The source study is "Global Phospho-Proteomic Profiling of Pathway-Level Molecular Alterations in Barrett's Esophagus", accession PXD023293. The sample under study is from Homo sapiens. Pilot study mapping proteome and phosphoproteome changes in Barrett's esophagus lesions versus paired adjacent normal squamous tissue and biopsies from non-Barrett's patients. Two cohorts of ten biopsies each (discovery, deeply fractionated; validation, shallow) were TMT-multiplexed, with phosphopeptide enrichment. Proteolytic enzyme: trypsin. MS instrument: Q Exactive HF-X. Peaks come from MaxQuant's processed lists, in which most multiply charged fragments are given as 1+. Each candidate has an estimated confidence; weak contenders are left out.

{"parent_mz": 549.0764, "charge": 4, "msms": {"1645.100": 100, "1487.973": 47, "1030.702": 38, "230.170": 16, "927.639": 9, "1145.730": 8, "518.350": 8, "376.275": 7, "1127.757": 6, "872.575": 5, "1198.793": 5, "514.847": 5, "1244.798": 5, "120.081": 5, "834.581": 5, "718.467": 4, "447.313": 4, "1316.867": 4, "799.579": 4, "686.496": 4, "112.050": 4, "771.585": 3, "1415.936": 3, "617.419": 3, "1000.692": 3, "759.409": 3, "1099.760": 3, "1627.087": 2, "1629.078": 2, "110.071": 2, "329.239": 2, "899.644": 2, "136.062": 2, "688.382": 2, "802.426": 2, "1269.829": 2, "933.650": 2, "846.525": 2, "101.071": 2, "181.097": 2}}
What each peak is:
mz,ion
376.275,y1 +K(+229.16)
834.581,y3 +TK(+229.16)
933.650,y4 +V
1030.702,y5 +P
1145.730,y6 +D
1244.798,y7 +V
688.382,b4
802.426,b5 +N
101.071,Imm-Q
120.081,Imm-F
230.170,intact tag
Sequence: DSQK(+229.16)NFVDPVTK(+229.16)K(+229.16)
Probability correct: 99%
PTMs: a TMT 6/10/11-plex tag on K4, a TMT 6/10/11-plex tag on K12 and a TMT 6/10/11-plex tag on K13
Organism: Homo sapiens
Measured neutral mass: 2192.276 Da